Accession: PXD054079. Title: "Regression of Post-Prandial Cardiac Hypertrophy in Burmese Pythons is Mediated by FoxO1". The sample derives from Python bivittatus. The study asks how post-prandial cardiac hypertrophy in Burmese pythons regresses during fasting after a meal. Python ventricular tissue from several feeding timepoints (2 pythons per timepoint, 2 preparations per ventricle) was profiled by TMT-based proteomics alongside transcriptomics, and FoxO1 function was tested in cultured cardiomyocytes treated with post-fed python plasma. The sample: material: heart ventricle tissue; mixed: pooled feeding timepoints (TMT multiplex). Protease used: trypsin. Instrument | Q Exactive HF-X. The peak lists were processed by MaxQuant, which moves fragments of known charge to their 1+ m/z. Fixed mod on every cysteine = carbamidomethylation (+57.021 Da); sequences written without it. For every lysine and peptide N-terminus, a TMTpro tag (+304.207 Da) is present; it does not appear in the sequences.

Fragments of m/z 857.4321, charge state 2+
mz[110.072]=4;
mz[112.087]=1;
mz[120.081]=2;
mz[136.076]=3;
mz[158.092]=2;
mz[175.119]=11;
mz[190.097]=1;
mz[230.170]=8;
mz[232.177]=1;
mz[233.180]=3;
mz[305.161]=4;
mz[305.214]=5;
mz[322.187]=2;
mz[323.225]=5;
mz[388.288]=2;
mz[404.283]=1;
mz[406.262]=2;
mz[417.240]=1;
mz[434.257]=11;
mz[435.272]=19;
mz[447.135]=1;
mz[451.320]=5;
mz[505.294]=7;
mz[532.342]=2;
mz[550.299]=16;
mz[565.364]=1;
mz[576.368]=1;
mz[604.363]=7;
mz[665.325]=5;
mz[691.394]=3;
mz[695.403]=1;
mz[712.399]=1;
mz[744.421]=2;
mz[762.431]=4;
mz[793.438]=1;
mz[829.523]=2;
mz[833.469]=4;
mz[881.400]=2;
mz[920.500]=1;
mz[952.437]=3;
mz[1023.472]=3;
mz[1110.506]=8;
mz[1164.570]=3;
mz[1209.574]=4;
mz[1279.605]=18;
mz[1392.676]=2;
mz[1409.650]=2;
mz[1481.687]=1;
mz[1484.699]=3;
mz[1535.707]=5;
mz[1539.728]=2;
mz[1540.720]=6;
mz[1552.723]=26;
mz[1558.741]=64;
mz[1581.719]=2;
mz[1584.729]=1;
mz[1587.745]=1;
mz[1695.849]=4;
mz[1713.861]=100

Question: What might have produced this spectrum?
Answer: EAVSAASEDDIFR [99%]

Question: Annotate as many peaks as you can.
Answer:
| m/z | ion |
|---|---|
| 175.119 | y1 |
| 322.187 | y2 |
| 435.272 | y3 |
| 550.299 | y4 |
| 665.325 | y5 |
| 881.400 | y7 |
| 952.437 | y8 |
| 1023.472 | y9 |
| 1110.506 | y10 |
| 1209.574 | y11 |
| 434.257 | b1 |
| 505.294 | b2 |
| 604.363 | b3 |
| 691.394 | b4 |
| 762.431 | b5 |
| 833.469 | b6 |
| 920.500 | b7 |
| 1164.570 | b9 |
| 1279.605 | b10 |
| 1392.676 | b11 |
| 158.092 | y1-17 |
| 305.161 | y2-17 |
| 744.421 | b5-18 |
| 406.262 | a1 |
| 576.368 | a3 |
| 1713.861 | parent |
| 447.135 | int(SEDD) |
| 112.087 | immonium R-17 |
| 120.081 | immonium F |
| 305.214 | whole tag |

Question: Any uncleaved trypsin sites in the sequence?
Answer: Zero missed sites.

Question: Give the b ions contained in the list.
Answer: b1, b2, b3, b4, b5, b6, b7, b9, b10 and b11.

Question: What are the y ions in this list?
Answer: y1, y2, y3, y4, y5, y7, y8, y9, y10 and y11.

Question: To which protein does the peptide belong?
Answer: Voltage-dependent L-type calcium channel subunit alpha-1C (LOC103067121, A0A9F2WLB6), residues 401 to 413.